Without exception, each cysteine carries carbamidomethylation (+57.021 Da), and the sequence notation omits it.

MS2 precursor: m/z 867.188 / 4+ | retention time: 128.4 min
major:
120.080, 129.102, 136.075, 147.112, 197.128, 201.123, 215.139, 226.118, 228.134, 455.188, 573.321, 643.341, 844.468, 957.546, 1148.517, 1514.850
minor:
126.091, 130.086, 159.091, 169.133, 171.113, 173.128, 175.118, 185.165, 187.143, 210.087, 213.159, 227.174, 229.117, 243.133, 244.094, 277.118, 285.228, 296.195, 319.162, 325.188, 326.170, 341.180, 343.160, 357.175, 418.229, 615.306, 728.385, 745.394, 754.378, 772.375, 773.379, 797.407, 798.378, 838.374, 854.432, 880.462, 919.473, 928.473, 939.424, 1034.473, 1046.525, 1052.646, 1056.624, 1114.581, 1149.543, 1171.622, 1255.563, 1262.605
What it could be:
#1 GTSIFPTPVVGM(ox)VGLIENVNYLNDFEPQVGDK (prob. 0.60)
Measured neutral mass: 3464.723 Da
Peaks accounted for:
y6	643.34
Imm-Y	136.08
Imm-F	120.08
y10	1148.52
y1	147.11
y1-H2O	129.10
y4	418.23
int. IEN	357.18
y3	319.16
y7-H2O	754.38
int. PVV	296.20
b4-H2O	341.18
y7	772.38
int. PQV	325.19
y9	1034.47
y1-NH3	130.09
int. ENV	343.16

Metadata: The specimen is from Staphylococcus aureus. Protease for the digest: trypsin. The instrument in this experiment was Orbitrap Fusion Lumos.